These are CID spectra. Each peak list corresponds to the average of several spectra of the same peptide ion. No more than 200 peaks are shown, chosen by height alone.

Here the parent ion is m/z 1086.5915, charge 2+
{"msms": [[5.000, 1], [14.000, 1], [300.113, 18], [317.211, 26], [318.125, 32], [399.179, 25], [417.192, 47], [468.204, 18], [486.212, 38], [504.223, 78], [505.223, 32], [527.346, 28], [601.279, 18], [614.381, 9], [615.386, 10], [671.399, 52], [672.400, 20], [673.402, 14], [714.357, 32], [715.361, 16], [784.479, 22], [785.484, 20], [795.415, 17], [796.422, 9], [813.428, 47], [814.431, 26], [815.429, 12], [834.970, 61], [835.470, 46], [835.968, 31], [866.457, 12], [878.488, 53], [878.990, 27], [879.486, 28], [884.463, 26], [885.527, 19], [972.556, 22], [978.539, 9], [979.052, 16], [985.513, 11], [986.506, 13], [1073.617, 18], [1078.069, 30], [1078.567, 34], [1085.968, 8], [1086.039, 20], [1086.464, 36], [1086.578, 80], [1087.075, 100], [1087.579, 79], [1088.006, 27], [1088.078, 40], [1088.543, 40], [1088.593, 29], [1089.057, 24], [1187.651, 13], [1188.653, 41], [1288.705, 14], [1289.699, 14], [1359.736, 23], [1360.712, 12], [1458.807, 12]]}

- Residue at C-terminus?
  K, lysine.

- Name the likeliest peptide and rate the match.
  DTTVSPIVATNTSTLGSPILGK
Match confidence: 99%

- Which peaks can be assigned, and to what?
  b3-H2O+	300.11
y3+	317.21
b3+	318.13
b4-H2O+	399.18
b4+	417.19
b5-H2O+	486.21
b5+	504.22
b5+ isotope	505.22
y5+	527.35
b6+	601.28
y6+	614.38
y7+	671.40
y7+ isotope	672.40
y7+ 2nd isotope	673.40
b7+	714.36
b7+ isotope	715.36
y8+	784.48
y8+ isotope	785.48
b8-H2O+	795.42
b8-H2O+ isotope	796.42
b8+	813.43
b8+ isotope	814.43
b8+ 2nd isotope	815.43
y17++	834.97
y17++ isotope	835.47
y17++ 2nd isotope	835.97
b9-H2O+	866.46
y18++	878.49
y18++ isotope	878.99
y18++ 2nd isotope	879.49
b9+	884.46
y9+	885.53
y10+	972.56
y20++	978.54
y20++ isotope	979.05
b10+	985.51
b10+ isotope	986.51
y11+	1073.62
prec-NH3++	1078.07
prec-NH3++ isotope	1078.57
prec++	1086.58
prec++ isotope	1087.08
prec++ 2nd isotope	1087.58
prec++ 3rd isotope	1088.08
y12+	1187.65
y13+	1288.71
y13+ isotope	1289.70
y14+	1359.74
y15+	1458.81